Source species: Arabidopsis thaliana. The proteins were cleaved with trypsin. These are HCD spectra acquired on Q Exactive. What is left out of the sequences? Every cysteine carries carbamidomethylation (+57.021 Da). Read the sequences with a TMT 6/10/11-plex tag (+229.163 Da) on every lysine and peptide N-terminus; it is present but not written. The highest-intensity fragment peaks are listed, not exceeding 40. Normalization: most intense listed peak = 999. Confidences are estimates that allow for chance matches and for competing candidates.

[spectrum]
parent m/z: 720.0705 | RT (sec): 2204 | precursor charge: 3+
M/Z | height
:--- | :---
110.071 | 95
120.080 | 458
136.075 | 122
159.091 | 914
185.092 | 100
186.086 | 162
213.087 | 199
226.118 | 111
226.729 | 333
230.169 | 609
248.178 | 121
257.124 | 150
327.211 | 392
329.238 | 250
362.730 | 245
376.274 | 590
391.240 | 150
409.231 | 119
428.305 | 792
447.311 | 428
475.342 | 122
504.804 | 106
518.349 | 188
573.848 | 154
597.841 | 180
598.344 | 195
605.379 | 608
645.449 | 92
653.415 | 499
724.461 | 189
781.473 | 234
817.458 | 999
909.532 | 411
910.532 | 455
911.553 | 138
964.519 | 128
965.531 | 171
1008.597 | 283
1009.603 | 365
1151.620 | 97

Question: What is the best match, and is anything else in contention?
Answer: VVPQAGQVWFPDSAAK
Match probability: 99%

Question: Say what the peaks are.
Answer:
imm. F	120.080
imm. W	159.091
int PD-CO	185.092
int GQ	186.086
int PD	213.087
int PQ	226.118
tag ion	230.169
int QAG	257.124
b1+	329.238
y1+	376.274
y6++	409.231
b2+	428.305
y2+	447.311
y3+	518.349
y4+	605.379
b4+	653.415
b6+	781.473
y6+	817.458
b7+	909.532
b7+ 13C	910.532
y7+	964.519
b8+	1008.597

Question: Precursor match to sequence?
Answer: The calculated m/z comes out at 720.0735, for an error of -4.2 ppm.